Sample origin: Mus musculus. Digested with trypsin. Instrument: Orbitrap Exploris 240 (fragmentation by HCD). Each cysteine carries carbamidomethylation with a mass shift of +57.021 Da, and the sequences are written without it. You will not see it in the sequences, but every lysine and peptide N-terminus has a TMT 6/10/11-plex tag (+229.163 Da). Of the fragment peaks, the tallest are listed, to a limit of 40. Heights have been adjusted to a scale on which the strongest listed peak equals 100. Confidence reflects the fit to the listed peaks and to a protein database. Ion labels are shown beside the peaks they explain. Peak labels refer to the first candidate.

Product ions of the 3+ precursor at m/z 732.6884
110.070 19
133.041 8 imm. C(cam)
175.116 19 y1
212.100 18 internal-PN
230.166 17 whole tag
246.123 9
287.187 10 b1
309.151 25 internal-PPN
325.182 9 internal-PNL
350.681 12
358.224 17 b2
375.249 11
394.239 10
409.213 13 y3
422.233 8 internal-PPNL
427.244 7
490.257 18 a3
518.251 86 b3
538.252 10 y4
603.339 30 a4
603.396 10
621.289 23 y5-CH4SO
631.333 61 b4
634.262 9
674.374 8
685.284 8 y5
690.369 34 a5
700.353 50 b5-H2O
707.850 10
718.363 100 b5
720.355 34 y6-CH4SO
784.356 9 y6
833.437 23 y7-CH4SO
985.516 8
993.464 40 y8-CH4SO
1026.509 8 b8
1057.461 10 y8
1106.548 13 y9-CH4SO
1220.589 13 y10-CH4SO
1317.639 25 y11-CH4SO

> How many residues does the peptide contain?
Number of residues: 17.

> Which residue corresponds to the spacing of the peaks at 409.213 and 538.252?
The residue matching the gap of 129.039 is glutamate (E), residue mass 129.043.

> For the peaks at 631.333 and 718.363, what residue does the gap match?
Taking the difference yields 87.030, in agreement with serine (S), residue mass 87.032.

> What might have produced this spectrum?
#1 GACLSPPNLCLVM[+15.9949]EYAR: near certain, 99%

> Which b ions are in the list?
b1, b2, b3, b4, b5 and b8.